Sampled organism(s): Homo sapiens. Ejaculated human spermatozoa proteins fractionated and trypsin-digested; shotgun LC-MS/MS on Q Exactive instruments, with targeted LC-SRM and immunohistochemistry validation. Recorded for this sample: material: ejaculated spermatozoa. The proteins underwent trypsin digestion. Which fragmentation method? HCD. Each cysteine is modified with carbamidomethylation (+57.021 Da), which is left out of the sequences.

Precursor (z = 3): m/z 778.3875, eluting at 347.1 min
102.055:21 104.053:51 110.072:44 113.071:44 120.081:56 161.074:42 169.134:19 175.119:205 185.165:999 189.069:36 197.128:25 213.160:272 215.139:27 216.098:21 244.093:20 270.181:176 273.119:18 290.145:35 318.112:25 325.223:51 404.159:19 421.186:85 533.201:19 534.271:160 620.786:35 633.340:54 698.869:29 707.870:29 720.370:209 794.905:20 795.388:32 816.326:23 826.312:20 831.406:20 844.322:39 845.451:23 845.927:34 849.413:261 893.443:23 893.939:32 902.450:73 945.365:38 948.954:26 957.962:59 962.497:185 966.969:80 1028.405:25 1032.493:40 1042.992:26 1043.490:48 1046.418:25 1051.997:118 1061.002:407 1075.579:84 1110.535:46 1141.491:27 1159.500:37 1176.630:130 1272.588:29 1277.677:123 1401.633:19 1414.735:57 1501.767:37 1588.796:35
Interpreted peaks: imm(E) 102.055 | imm(M) 104.053 | imm(H) 110.072 | int. GM-CO 161.074 | y(1) 175.119 | a(2) 185.165 | int. GM 189.069 | int. TL-H2O 197.128 | b(2) 213.160 | int. TL 215.139 | int. NT 216.098 | int. EN 244.093 | b(3) 270.181 | y(2)-NH3 273.119 | y(2) 290.145 | int. GME 318.112 | y(3)-NH3 404.159 | y(3) 421.186 | y(4) 534.271 | b(12)-H2O++ 620.786 | y(5) 633.340 | y(12)-H2O++ 698.869 | y(12)++ 707.870 | y(6) 720.370 | y(14)++ 794.905 | y(7)-H2O 831.406 | y(7) 849.413 | y(16)-H2O++ 893.443 | y(16)-NH3++ 893.939 | y(16)++ 902.450 | y(17)-H2O++ 957.962 | y(8) 962.497 | y(17)++ 966.969 | y(18)++ 1032.493 | y(19)-H2O++ 1051.997 | y(19)++ 1061.002 | y(9) 1075.579 | y(20)++ 1110.535 | y(10) 1176.630 | y(11) 1277.677 | y(12) 1414.735 | y(13) 1501.767 | y(14) 1588.796
Candidate peptides:
- LVGMENTSSHTTLIESVLMDR - 0.99
Modified residues: none
Chemical formula: C97H165N27O35S2
Calculated mass: 2332.1403 Da
Protein match: Calicin (CCIN, Q13939)
Order not fixed by the main ion series: N6-T7